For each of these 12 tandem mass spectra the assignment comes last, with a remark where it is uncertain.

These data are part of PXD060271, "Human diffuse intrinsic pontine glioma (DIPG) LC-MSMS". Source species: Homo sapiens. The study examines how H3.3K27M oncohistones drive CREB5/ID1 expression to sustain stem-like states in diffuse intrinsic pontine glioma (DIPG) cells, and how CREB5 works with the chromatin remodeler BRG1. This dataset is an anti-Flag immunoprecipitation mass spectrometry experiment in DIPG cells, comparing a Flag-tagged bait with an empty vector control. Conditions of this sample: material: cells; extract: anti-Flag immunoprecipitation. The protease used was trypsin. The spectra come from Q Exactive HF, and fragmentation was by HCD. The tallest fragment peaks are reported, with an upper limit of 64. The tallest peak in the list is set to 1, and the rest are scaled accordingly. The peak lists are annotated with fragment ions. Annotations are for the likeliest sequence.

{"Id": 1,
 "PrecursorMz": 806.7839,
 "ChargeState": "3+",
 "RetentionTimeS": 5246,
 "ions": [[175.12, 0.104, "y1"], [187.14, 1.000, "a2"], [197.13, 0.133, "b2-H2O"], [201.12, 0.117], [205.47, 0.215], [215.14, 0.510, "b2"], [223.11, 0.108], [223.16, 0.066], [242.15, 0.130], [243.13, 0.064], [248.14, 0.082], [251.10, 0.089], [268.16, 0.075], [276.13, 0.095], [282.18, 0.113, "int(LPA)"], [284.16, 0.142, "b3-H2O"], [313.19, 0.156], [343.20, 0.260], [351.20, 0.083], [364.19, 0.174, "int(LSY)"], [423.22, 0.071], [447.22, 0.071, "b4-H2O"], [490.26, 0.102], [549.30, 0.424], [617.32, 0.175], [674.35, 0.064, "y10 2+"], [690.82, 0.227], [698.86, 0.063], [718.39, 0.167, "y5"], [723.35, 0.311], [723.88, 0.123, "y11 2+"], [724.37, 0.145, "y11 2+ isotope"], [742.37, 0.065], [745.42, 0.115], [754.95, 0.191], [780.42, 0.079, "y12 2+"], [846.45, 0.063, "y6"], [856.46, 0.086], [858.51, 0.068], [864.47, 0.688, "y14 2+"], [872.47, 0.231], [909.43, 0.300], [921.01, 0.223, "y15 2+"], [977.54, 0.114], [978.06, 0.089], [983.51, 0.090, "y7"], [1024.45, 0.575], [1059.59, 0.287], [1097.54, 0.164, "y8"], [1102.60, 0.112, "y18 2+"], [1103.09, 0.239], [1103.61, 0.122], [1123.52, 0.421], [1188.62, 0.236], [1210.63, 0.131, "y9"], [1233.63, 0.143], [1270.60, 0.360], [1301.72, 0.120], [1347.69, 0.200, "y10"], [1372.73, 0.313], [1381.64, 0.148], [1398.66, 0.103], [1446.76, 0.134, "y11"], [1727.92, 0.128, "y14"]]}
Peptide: TLSYLLPAIVHINHQPFLE[+57.0215]R, 70%

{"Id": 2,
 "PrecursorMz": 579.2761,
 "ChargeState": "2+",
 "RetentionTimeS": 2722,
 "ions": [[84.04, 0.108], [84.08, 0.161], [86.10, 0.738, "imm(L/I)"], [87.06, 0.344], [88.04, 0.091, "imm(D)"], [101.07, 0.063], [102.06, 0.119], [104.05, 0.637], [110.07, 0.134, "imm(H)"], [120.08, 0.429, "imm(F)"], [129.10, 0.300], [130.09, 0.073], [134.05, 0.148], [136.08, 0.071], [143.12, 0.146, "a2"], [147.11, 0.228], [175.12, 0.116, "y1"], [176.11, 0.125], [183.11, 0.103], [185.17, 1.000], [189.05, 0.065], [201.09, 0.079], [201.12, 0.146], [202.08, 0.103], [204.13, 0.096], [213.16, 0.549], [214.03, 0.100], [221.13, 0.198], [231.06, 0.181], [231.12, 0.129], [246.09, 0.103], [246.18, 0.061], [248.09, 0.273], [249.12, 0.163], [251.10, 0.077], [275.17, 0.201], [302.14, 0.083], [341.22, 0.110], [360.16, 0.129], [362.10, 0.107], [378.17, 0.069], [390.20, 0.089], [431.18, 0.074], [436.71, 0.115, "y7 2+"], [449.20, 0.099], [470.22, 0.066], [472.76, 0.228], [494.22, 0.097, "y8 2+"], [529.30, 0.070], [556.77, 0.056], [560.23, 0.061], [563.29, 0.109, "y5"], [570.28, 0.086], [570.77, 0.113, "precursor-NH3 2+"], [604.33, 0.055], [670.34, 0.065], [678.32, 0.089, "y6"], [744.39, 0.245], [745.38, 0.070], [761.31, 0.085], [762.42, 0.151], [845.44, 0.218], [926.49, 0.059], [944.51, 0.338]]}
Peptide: GLDH[+57.0215]DFGPSR, 75%

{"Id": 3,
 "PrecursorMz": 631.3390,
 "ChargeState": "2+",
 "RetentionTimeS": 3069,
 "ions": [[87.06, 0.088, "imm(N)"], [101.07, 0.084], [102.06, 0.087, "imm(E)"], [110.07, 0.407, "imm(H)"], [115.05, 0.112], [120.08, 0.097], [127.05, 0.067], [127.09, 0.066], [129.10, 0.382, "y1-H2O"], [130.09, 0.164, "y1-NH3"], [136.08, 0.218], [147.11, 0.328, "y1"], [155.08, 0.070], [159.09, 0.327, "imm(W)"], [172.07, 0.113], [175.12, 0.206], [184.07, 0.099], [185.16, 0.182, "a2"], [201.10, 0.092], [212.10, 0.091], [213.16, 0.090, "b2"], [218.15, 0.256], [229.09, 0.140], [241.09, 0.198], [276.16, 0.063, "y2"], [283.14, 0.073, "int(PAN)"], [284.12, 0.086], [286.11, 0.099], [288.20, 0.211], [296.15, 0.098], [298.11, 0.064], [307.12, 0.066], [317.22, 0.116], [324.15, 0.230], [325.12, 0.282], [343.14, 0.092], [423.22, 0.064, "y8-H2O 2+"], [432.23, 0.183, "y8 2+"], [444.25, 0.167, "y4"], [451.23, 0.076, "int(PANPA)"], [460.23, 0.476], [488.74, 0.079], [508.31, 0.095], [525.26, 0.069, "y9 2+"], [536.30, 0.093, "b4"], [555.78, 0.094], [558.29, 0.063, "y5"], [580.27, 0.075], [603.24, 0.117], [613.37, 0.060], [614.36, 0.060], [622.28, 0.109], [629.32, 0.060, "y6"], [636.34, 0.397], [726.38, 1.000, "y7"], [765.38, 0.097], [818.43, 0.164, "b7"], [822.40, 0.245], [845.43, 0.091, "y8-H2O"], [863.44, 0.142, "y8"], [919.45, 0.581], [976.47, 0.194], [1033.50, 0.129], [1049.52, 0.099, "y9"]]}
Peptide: IVWHPANPAEK, 99%

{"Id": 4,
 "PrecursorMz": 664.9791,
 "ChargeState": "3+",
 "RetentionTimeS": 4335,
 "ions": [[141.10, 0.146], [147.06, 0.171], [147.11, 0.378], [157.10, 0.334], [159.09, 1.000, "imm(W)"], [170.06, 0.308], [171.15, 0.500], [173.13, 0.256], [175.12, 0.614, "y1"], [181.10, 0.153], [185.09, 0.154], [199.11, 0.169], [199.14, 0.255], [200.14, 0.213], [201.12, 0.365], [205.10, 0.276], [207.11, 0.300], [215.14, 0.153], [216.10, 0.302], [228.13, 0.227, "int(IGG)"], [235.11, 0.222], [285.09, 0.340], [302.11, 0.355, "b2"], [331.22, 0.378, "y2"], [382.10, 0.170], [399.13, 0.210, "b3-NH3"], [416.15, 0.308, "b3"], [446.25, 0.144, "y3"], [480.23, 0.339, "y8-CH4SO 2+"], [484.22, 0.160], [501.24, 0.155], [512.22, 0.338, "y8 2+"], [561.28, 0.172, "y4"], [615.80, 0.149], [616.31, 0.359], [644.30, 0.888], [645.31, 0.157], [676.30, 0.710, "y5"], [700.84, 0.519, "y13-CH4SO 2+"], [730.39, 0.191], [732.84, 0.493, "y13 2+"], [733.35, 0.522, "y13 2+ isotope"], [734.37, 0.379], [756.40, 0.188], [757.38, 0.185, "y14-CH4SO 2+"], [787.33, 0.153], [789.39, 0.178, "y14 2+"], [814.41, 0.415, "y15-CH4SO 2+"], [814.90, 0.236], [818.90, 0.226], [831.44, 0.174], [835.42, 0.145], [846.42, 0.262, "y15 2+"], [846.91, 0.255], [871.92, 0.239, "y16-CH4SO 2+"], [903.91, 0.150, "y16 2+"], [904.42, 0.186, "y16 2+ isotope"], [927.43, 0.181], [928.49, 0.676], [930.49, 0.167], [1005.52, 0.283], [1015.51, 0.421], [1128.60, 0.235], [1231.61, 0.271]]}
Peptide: WDNLIGGVDM[+15.9949]VTDDDRR, 99%

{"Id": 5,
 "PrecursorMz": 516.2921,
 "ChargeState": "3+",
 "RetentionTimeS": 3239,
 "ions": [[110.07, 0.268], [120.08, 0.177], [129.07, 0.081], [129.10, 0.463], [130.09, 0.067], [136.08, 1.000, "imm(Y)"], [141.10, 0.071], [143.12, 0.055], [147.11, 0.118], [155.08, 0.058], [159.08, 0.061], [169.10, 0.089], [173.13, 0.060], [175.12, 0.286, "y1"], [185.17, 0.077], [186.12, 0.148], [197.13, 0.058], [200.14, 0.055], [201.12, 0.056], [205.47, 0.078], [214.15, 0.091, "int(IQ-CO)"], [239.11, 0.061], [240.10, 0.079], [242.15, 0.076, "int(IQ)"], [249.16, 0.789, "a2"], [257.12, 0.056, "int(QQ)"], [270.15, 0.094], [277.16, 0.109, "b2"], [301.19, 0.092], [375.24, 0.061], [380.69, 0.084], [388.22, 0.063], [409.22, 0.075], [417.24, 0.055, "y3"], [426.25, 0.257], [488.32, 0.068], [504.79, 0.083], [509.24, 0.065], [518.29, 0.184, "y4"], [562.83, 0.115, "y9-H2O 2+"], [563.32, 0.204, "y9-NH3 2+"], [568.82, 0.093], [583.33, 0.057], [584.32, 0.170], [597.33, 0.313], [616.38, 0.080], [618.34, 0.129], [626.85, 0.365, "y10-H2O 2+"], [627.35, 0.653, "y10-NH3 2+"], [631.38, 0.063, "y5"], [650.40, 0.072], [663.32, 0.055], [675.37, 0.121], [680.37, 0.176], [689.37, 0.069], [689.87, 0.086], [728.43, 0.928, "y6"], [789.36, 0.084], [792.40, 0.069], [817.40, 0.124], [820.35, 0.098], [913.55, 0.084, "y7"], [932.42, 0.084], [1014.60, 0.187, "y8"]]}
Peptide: YIQQTK[+57.0215]PLTLER, 90%

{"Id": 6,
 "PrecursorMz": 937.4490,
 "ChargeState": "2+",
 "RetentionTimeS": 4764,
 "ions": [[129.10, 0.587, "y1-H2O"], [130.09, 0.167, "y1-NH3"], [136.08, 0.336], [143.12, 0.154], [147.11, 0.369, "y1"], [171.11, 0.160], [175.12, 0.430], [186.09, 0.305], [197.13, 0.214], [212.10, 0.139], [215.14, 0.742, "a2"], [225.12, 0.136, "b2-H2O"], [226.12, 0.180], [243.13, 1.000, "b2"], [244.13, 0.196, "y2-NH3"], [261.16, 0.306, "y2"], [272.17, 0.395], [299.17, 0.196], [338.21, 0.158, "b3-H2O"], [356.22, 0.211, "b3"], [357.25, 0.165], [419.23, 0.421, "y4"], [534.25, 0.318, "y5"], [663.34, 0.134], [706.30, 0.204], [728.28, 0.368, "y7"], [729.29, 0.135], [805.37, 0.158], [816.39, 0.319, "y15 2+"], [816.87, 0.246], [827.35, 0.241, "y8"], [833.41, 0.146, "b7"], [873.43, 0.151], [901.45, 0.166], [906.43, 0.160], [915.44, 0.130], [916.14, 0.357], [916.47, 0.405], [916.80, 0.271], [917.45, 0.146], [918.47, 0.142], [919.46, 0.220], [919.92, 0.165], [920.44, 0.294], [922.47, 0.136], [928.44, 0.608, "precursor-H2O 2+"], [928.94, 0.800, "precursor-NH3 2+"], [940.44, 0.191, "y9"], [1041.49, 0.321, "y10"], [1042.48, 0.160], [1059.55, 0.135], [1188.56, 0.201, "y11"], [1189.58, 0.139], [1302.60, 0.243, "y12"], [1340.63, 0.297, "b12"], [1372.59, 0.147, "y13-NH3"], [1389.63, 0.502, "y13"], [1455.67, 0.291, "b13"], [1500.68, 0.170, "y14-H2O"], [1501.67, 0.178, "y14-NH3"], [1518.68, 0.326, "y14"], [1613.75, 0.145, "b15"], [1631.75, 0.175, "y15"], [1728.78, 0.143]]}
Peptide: ELLESNFTLVGDDGTNK with a sodium ion in place of a proton (+21.982 Da); the site is not settled, 90%

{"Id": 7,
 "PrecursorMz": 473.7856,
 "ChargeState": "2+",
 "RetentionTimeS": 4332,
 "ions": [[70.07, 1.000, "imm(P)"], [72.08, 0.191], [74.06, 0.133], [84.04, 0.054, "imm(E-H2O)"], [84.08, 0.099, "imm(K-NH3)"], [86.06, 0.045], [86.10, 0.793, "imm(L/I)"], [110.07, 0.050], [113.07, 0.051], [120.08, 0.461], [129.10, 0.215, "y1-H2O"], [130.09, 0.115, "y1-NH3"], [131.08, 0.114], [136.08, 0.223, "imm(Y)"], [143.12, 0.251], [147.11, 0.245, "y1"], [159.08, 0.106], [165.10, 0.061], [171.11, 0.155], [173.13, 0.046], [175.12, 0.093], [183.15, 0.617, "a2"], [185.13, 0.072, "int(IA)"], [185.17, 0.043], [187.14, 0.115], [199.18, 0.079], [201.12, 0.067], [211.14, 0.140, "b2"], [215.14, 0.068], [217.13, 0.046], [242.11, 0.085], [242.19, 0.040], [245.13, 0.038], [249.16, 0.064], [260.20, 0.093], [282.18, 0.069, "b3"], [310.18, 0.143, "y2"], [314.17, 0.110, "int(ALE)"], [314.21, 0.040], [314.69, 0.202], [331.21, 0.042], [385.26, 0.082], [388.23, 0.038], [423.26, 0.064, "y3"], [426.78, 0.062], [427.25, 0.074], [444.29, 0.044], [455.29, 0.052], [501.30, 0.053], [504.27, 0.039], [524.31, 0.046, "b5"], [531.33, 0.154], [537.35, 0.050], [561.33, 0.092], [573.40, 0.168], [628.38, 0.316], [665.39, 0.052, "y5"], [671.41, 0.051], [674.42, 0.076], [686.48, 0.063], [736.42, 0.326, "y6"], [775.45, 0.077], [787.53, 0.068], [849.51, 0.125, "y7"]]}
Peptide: PIALELYK, 99%

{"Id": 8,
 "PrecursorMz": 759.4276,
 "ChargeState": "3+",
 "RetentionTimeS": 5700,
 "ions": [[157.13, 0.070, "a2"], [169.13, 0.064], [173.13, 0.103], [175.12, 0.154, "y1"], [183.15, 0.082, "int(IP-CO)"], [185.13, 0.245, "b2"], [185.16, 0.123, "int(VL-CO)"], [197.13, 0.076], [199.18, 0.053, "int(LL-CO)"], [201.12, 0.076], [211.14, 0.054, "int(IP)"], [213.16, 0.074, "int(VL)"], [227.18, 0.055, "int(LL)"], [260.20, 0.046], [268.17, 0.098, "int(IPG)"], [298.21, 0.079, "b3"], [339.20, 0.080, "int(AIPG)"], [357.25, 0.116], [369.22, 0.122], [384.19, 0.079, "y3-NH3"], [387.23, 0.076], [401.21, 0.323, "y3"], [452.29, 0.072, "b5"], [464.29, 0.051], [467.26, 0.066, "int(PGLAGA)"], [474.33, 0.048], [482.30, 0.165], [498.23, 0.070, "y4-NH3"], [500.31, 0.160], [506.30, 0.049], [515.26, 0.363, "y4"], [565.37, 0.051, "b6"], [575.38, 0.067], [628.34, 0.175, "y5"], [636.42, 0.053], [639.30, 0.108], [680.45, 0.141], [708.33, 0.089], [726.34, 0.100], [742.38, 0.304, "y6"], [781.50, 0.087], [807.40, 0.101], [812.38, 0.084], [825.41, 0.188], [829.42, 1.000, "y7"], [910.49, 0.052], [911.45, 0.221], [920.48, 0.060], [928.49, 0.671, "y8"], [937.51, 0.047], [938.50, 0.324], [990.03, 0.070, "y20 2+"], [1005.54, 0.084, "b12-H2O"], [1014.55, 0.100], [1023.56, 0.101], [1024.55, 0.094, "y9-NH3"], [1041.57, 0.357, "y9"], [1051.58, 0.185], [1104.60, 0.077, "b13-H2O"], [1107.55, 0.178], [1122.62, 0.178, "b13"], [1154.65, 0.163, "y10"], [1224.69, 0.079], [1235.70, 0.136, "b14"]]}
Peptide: IAIPGLAGAGN[+0.9840]SVLLVSNLNPER, 90%

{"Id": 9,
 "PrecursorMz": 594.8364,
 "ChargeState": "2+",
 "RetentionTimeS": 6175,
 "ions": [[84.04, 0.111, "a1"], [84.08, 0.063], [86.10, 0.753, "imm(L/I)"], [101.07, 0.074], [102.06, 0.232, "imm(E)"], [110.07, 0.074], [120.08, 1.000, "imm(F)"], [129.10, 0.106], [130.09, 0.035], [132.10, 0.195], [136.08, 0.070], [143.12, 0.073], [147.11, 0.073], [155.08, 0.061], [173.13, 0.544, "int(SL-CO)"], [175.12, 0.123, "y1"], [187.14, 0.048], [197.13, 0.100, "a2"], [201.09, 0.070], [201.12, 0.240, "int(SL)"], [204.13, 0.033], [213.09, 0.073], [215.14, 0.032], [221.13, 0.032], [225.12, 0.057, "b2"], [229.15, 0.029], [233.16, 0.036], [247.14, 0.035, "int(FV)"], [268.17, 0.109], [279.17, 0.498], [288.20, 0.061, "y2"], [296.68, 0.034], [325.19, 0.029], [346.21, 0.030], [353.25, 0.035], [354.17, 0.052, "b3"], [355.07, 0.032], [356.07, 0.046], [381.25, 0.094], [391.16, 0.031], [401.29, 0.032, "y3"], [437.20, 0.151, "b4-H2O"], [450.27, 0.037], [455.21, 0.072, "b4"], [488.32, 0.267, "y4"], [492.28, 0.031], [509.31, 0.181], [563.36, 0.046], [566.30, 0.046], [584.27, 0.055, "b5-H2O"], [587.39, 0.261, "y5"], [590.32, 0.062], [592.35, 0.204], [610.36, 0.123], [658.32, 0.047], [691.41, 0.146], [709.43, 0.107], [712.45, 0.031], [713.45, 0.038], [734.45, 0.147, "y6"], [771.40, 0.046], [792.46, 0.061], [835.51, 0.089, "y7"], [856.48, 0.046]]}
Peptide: [-18.0106]-EIETFVSLLR, 75%

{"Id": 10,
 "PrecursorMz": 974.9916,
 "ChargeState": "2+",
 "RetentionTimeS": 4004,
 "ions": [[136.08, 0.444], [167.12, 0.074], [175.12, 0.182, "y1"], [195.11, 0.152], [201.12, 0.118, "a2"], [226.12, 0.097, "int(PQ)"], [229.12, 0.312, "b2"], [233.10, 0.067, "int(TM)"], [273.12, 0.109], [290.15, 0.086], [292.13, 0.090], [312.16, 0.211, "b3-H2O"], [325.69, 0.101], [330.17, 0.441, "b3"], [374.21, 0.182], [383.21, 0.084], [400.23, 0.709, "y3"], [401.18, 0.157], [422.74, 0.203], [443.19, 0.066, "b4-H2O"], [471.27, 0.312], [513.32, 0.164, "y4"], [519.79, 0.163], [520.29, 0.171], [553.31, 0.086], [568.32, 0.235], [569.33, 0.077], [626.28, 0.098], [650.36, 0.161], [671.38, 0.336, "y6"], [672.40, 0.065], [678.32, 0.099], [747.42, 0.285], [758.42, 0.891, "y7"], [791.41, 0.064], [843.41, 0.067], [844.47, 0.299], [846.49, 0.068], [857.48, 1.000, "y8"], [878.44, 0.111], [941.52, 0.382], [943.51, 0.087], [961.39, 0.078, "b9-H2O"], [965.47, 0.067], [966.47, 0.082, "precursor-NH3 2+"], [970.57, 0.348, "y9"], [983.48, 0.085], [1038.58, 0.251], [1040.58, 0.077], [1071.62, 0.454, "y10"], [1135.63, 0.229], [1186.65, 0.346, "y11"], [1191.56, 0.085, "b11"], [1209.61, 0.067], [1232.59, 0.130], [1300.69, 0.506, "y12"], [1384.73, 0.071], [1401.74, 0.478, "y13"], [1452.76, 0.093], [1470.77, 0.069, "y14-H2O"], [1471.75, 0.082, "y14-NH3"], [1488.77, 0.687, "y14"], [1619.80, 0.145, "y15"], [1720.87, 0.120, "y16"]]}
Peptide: VETMSTNDTIVSGTLPQR, 99%

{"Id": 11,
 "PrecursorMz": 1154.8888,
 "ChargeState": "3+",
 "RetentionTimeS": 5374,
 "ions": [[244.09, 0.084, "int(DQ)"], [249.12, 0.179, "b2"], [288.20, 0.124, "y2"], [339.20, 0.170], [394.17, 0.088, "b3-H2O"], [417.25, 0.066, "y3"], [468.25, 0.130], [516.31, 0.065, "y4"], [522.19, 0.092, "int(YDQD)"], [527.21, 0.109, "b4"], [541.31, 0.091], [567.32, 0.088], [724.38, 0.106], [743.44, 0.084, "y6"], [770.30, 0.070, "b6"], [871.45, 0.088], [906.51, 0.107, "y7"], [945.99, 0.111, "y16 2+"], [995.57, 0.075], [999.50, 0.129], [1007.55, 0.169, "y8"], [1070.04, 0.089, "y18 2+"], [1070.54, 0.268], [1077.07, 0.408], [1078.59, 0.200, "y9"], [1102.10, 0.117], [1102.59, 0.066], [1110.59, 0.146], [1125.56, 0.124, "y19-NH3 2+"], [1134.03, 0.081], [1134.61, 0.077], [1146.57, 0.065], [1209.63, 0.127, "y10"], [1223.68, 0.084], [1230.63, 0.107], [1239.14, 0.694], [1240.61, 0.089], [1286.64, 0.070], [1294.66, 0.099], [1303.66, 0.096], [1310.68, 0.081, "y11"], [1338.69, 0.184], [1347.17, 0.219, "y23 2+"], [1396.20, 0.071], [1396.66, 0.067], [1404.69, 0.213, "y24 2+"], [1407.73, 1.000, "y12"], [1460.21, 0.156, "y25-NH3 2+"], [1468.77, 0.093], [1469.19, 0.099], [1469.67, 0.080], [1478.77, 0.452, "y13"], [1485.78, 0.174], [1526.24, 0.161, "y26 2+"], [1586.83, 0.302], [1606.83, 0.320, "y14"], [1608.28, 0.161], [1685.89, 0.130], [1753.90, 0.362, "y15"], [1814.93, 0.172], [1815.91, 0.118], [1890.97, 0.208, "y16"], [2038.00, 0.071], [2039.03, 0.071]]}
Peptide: FTYDQDGE[+14.0157]P[+15.9949]IQTFHFQAPTMATYQVVELR, 40%

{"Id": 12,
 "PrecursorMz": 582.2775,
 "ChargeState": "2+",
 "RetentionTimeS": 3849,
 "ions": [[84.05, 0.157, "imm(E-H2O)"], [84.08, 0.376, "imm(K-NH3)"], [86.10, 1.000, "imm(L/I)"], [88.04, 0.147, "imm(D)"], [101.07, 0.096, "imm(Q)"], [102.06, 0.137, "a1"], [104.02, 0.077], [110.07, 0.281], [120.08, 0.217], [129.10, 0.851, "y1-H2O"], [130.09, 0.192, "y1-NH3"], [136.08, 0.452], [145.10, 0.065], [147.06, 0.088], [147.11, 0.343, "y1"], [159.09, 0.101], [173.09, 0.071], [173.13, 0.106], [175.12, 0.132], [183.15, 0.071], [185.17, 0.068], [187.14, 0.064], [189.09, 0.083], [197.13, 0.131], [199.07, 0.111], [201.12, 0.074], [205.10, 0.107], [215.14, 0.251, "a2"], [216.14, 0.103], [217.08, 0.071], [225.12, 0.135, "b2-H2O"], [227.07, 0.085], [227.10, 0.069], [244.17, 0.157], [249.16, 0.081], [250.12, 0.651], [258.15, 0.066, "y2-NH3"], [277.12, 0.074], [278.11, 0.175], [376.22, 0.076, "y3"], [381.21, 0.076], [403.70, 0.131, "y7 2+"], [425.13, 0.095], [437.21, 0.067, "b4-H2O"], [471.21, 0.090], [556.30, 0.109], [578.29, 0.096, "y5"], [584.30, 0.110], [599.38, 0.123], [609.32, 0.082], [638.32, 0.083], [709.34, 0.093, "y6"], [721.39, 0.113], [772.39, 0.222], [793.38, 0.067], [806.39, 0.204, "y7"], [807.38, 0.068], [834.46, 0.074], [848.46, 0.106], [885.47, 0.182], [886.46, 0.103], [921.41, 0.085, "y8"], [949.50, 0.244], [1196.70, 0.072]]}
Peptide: ELDPMAMTQK, 99%